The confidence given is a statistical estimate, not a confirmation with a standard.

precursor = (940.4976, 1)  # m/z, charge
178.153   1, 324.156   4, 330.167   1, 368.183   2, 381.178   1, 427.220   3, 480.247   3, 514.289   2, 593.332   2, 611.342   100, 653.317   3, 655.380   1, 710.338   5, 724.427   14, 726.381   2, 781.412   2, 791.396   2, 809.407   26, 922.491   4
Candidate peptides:
1. SELPPEGVL: 0.99
Formula: C42H69N9O15
Theoretical neutral mass: 939.4913 Da
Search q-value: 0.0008
Taxon: Homo sapiens
Observed mass: 939.490 Da
Residues whose order the peaks leave open: S1-E2, P5-E6
Assignments: 324.156 PPE internal | 330.167 b3 | 381.178 PPEG internal | 427.220 b4 | 480.247 PPEGV internal | 514.289 y5 | 593.332 y6-H2O | 611.342 y6 | 653.317 b6 | 710.338 b7 | 724.427 y7 | 781.412 a8 | 791.396 b8-H2O | 809.407 b8 | 922.491 precursor-H2O

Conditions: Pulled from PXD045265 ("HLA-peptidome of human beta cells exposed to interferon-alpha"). Sampled organism(s): Homo sapiens. Experimental condition: strain: ECN90 beta-cell line; material: pancreatic beta cells; treatment: interferon-alpha; fraction: even HPLC fractions pool. The peptides were not produced by a protease digestion step. Instrument | Q Exactive HF.